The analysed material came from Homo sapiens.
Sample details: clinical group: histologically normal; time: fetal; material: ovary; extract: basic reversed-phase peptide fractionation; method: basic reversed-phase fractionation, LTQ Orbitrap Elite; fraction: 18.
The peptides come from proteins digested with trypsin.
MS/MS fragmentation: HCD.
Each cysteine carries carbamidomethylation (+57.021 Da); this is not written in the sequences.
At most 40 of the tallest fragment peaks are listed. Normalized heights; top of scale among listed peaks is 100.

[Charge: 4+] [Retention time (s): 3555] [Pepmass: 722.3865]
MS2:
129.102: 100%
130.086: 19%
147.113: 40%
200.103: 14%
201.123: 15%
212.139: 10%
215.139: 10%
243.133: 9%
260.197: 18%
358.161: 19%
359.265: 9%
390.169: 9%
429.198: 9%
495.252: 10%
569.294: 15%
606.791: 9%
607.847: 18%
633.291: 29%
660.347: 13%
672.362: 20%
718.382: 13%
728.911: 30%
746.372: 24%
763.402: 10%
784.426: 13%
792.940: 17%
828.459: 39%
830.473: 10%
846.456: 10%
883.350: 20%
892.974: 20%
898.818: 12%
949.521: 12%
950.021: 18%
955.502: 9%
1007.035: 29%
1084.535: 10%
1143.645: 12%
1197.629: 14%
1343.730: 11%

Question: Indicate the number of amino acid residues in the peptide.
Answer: The peptide has 25 residues.

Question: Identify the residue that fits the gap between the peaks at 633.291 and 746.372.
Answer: The difference is 113.081, which corresponds to leucine or isoleucine (L/I), residue mass 113.084.

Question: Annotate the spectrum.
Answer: {"129.102": "y(1)-H2O", "130.086": "y(1)-NH3", "147.113": "y(1)", "200.103": "int(AQ)", "212.139": "b(2)-CH4SO", "215.139": "int(EI-CO)", "243.133": "int(EI)", "260.197": "y(2)", "358.161": "int(EID)", "359.265": "y(3)", "390.169": "int(M[Oxidation]EI)", "429.198": "int(DLEA)", "495.252": "b(8)++", "569.294": "b(5)-CH4SO", "607.847": "y(11)++", "633.291": "b(5)", "672.362": "y(12)++", "718.382": "a(6)", "728.911": "y(13)++", "746.372": "b(6)", "763.402": "b(13)-H2O++", "784.426": "y(14)-NH3++", "792.940": "y(14)++", "828.459": "y(15)++", "830.473": "y(7)", "892.974": "y(16)++", "949.521": "y(17)++", "950.021": "y(17)++ isotope", "1007.035": "y(18)++", "1143.645": "y(10)", "1343.730": "y(12)"}

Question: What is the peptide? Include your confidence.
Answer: KM[Oxidation]EIDLKDLEAQIEAANKARDEVIK (prob. 0.99)

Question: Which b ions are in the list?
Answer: b5, b6 and b8.

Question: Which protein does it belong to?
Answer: Myosin-10 (MYH10, P35580), residues 1621 to 1645.

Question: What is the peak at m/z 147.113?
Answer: The peak at m/z 147.113 is assigned to y(1), which represents the last residue (K), charge 1+.

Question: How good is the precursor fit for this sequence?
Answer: Error in ppm: 0.0 (calculated m/z 722.3865).